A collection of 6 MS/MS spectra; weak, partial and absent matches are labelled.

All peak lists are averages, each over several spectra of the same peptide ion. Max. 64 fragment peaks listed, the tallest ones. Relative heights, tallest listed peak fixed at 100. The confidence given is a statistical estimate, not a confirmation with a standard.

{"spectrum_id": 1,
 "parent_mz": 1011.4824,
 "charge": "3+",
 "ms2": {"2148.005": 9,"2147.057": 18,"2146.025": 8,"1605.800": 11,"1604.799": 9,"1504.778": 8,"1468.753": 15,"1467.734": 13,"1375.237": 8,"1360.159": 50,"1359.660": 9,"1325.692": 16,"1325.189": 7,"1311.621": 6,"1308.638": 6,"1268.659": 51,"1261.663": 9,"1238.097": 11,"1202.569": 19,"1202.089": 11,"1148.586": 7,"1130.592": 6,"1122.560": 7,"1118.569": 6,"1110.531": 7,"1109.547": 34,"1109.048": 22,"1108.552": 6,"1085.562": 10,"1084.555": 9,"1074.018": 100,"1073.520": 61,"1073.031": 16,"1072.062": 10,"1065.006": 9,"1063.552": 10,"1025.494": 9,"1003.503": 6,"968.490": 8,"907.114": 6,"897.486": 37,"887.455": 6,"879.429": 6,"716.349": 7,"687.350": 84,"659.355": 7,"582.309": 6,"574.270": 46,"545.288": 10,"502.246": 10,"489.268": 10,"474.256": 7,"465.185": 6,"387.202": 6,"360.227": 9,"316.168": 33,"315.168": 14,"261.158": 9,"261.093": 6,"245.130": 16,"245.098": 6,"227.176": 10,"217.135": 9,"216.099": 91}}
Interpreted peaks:
216.099,b2
261.158,y3
315.168,b3
316.168,int(PFA)
360.227,y4
489.268,y5
502.246,int(PFAW)
879.429,y8
887.455,b8
1065.006,y19-NH3++
1073.520,y19++
1074.018,y19++ M+1
1109.048,y20++
1109.547,y20++ M+1
1122.560,y10
1202.089,y21++
1308.638,y11
1359.660,y24++
1604.799,y14
1605.800,y14 M+1
2146.025,y19
2147.057,y19 M+1
Interpretation: SQVPFAWAPGWNSPQAWN[Deamidated]KFQDEVGGK [0.90]
Monoisotopic mass: 3031.4253 Da
Intensity explained: 45%
Protein's organism: Escherichia coli

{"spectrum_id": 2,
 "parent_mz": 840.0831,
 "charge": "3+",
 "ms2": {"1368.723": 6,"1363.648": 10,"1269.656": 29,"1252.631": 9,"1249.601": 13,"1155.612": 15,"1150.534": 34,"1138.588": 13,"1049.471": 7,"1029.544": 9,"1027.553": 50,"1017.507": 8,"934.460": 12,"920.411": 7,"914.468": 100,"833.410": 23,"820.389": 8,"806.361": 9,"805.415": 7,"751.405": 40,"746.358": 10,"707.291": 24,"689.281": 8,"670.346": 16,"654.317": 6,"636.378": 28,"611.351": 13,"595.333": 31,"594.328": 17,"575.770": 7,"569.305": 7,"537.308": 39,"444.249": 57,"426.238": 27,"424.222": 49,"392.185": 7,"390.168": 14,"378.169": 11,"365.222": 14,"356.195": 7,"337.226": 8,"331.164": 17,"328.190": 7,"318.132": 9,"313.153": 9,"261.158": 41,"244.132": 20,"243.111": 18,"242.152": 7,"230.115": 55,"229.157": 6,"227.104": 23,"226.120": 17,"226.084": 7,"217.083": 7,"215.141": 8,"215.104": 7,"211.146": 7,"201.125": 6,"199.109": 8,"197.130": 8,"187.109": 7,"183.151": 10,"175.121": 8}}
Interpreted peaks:
183.151,int(LP-CO)
187.109,int(DV-CO)
199.109,int(PE-CO)
211.146,int(LP)
215.104,int(DV)
217.083,int(TD)
227.104,int(PE)
242.152,int(QL)
243.111,int(NQ)
244.132,y2-NH3
261.158,y2
313.153,b3-H2O
318.132,int(TTD)
328.190,int(DVL)
331.164,b3
356.195,int(NQL)
378.169,int(YDV)
390.168,int(PEY)
392.185,int(LYD)
424.222,y3
426.238,b4-H2O
444.249,b4
537.308,y4
569.305,y9-H2O++
575.770,b10++
636.378,y5
670.346,b6
707.291,int(PEYTTD)
746.358,b13++
751.405,y6
805.415,a7
833.410,b7
914.468,y7
934.460,b8
1027.553,y8
1138.588,y9-NH3
1150.534,b10
1155.612,y9
1249.601,b11
1252.631,y10-NH3
1269.656,y10
1363.648,b12
1368.723,y11
Interpretation: SDKLPEYTTDVNQLYDVLYNK [0.99]
Monoisotopic mass: 2517.2275 Da
Intensity explained: 77%

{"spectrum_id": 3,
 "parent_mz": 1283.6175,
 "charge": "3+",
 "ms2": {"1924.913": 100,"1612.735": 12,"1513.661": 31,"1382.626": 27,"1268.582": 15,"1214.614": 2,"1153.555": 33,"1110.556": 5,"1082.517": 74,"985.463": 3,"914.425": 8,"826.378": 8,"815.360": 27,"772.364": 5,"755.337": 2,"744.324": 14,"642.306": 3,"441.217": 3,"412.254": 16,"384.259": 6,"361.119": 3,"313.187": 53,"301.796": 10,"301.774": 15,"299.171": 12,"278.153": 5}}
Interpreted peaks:
278.153,y2
299.171,int(AQV)
313.187,int(IAQ)
361.119,int(MND)
412.254,int(IAQV)
441.217,y3
744.324,y6
815.360,y7
914.425,y8
985.463,y9
1110.556,b18-NH3++
1153.555,y11
1268.582,y12
1382.626,y13
1513.661,y14
1612.735,y15
1924.913,b15
Interpretation: RWNMLHPM[Oxidation]ETPRVPYIAQVMNDAPAVASTDYMK [0.55]; or RWNM[Oxidation]LHPMETPRVPYIAQVMNDAPAVASTDYMK [0.35]

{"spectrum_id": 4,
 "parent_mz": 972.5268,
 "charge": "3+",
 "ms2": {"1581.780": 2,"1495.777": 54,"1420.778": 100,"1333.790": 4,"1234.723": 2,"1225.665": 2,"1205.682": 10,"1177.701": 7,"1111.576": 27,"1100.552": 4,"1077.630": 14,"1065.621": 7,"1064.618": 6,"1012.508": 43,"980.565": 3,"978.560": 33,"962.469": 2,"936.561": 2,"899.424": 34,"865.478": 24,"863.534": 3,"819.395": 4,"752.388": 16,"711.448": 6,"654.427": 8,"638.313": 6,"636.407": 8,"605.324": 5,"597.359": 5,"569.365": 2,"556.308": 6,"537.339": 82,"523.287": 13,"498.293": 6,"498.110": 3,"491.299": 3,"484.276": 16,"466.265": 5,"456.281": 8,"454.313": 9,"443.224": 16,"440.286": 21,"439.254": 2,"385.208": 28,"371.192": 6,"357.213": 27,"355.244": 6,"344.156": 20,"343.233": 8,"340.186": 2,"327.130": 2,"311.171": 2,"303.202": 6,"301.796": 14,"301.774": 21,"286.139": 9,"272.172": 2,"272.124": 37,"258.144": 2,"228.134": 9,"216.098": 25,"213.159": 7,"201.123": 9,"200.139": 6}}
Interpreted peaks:
343.233,y3
355.244,b3
440.286,y4
454.313,b4
537.339,y5
636.407,y6
654.427,b6
711.448,b7
863.534,y8
936.561,b9
1064.618,b11
1065.621,b11 M+1
1177.701,b12
1234.723,b13
1333.790,b14
Interpretation: RVVVSLGPQGALGVDSEN[Deamidated]C[Carbamidomethyl]IQVVPPPVK [0.99]
Monoisotopic mass: 2914.5586 Da
Intensity explained: 21%
Protein's organism: Escherichia coli

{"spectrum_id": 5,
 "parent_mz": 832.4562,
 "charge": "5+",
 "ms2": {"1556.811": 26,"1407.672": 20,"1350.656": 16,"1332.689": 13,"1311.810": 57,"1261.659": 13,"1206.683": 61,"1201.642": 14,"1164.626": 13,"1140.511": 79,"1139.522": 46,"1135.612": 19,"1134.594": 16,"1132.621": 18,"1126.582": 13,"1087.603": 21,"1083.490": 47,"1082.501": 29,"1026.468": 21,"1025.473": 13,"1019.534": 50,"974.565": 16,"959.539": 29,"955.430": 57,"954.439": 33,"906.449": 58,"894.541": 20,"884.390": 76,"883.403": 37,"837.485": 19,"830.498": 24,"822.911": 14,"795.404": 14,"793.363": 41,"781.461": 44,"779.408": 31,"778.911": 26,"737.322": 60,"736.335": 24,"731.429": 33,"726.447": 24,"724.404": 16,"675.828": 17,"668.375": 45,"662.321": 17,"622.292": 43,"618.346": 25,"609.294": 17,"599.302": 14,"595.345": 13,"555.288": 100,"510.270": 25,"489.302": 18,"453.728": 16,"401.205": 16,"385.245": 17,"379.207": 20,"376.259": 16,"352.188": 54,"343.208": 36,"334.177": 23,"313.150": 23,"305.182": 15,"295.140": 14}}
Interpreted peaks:
295.140,int(PSQ-H2O)
313.150,int(PSQ)
343.208,y3
401.205,int(N[Deamidated]TIA)
453.728,b8++
510.270,b9++
555.288,y5
662.321,b6
668.375,y6
781.461,y7
793.363,b7
894.541,y8
906.449,b8
1019.534,b9
1132.621,b10
1206.683,y11
1261.659,b11
1332.689,b12
Interpretation: RFDTAAMLILEAN[Deamidated]N[Deamidated]TIAPVPKPGTTITIPSQLLLPDAPR [0.90]
Monoisotopic mass: 4157.2446 Da
Intensity explained: 32%
Protein's organism: Escherichia coli

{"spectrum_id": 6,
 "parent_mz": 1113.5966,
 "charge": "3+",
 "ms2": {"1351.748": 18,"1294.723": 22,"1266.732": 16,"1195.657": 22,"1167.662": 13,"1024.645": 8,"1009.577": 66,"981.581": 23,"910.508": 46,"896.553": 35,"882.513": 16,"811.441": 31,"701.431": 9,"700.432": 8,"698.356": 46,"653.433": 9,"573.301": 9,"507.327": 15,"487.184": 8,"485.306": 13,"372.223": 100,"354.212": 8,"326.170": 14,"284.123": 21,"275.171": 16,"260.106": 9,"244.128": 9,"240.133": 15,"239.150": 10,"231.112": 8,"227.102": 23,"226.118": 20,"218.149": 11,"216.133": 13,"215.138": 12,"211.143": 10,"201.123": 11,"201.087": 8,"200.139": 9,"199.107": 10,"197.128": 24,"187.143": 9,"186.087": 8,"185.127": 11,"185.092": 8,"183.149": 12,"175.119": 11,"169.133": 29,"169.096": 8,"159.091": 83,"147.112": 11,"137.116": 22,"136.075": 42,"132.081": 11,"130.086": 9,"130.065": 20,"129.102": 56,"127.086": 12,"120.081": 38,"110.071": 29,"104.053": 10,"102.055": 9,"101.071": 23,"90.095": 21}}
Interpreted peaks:
101.071,immonium Q
102.055,immonium E
104.053,immonium M
120.081,immonium F
127.086,b2-NH3++
129.102,y1-H2O
130.086,y1-NH3
147.112,y1
159.091,immonium W
169.133,int(PV-CO)
183.149,int(LP-CO)
186.087,int(NA)
197.128,int(PV)
199.107,int(PE-CO)
200.139,y2-H2O
201.087,int(EA)
201.123,y2-NH3
211.143,int(LP)
216.133,int(SK)
218.149,y2
226.118,int(PGA)
227.102,int(PE)
260.106,int(MQ)
275.171,y3
284.123,int(GPE)
354.212,y4-H2O
372.223,y4
485.306,y5
487.184,int(PEME)
698.356,b6
700.432,y7
811.441,b7
882.513,a8
896.553,y9
910.508,b8
981.581,a9
1009.577,b9
1024.645,y10
1167.662,a10
1195.657,b10
1266.732,a11
1294.723,b11
1351.748,b12
Interpretation: RLQNADLVVWVGPEMEAFMQKPVSKLPGAK [0.99]
Monoisotopic mass: 3337.7679 Da
Intensity explained: 76%
Protein's organism: Escherichia coli

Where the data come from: The analysed material came from Escherichia coli. Fragmentation by HCD.